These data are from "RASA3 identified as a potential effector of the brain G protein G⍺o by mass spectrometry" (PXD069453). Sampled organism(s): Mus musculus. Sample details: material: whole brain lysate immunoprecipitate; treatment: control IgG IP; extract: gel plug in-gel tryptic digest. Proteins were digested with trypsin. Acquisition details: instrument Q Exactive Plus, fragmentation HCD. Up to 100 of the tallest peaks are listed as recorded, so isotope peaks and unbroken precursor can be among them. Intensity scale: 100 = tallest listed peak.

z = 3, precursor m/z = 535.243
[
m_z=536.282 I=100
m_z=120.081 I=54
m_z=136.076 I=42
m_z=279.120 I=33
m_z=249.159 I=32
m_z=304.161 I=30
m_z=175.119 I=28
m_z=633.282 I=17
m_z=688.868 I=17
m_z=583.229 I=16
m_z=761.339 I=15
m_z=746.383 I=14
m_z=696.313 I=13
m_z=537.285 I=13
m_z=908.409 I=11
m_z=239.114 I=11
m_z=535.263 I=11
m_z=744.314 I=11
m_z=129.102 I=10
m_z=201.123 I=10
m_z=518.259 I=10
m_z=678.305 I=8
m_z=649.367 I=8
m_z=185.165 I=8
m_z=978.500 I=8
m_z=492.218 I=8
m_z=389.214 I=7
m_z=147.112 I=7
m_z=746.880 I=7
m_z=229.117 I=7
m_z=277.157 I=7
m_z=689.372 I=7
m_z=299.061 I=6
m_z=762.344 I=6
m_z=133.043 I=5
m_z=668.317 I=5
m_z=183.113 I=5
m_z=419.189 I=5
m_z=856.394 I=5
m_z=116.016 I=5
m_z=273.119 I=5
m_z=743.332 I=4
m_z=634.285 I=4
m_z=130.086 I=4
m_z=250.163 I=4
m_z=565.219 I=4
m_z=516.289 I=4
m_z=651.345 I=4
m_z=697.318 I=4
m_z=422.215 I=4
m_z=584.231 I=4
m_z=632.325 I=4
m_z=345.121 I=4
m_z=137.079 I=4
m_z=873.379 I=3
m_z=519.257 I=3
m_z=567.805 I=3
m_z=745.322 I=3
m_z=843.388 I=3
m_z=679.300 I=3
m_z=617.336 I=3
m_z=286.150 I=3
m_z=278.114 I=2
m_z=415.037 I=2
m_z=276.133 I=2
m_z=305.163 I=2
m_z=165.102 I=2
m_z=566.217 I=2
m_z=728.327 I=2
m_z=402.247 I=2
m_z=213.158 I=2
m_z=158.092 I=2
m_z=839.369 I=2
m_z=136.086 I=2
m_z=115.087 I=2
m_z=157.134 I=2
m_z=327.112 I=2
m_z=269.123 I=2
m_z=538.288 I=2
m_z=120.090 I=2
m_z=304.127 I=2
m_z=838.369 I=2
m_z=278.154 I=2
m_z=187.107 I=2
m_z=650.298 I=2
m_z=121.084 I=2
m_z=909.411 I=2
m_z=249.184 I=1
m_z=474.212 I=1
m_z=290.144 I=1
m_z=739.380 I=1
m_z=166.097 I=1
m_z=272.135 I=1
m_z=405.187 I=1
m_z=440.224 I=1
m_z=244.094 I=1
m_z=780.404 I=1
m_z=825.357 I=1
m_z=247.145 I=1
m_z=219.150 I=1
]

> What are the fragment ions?
120.08 (immonium F), 121.08 (immonium F iso1), 133.04 (immonium C(cam)), 158.09 (y1-NH3), 175.12 (y1), 239.11 (b2), 244.09 (QD internal), 276.13 (FQ internal), 286.15 (y2-H2O), 304.16 (y2), 305.16 (y2 iso1), 327.11 (PSC(cam)-H2O internal), 345.12 (PSC(cam) internal), 405.19 (b4-H2O), 419.19 (y3), 518.26 (y4), 565.22 (b5-H2O), 566.22 (b5-H2O iso1), 583.23 (b5), 584.23 (b5 iso1), 633.28 (y5), 634.29 (y5 iso1), 668.32 (a6), 678.31 (b6-H2O), 696.31 (b6), 697.32 (b6 iso1), 743.33 (y6-H2O), 744.31 (y6-NH3), 745.32 (y6-NH3 iso1), 761.34 (y6), 762.34 (y6 iso1), 843.39 (b7), 908.41 (y7), 909.41 (y7 iso1)

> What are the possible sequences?
HTPSC(cam)LFQDVDER
Chance of being right: 99%